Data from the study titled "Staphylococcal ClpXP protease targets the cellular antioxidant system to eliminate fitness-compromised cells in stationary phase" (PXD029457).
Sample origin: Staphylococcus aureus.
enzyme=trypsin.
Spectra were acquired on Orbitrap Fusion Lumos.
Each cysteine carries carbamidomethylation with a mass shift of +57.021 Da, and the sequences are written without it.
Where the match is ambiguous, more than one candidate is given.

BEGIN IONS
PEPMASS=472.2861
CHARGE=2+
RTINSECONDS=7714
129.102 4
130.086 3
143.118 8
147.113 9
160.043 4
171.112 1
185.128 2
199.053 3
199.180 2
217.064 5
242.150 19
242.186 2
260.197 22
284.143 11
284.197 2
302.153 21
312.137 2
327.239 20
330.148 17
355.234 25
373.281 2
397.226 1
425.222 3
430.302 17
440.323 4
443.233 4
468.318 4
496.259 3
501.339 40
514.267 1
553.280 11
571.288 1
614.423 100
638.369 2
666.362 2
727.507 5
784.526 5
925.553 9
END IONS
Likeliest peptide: (fo)-MGIIAGIIK
Confidence: 0.35
Neutral mass: 942.558 Da
Annotated peaks: {"y6": 614.423, "y5": 501.339, "int GIIA": 355.234, "y2": 260.197, "a3": 302.153, "int IAG": 242.150, "b3": 330.148, "y4": 430.302, "b6-H2O": 553.280, "y1": 147.113, "int GI-CO": 143.118, "y7": 727.507, "y8": 784.526, "b2": 217.064, "b4": 443.233, "y1-H2O": 129.102, "b1": 160.043, "b2-H2O": 199.053, "y1-NH3": 130.086, "b5-H2O": 496.259, "b4-H2O": 425.222, "y2-H2O": 242.186, "int IA": 185.128, "b3-H2O": 312.137, "int GII": 284.197, "y3": 373.281, "b7-H2O": 666.362, "int GI": 171.112, "b5": 514.267, "b6": 571.288}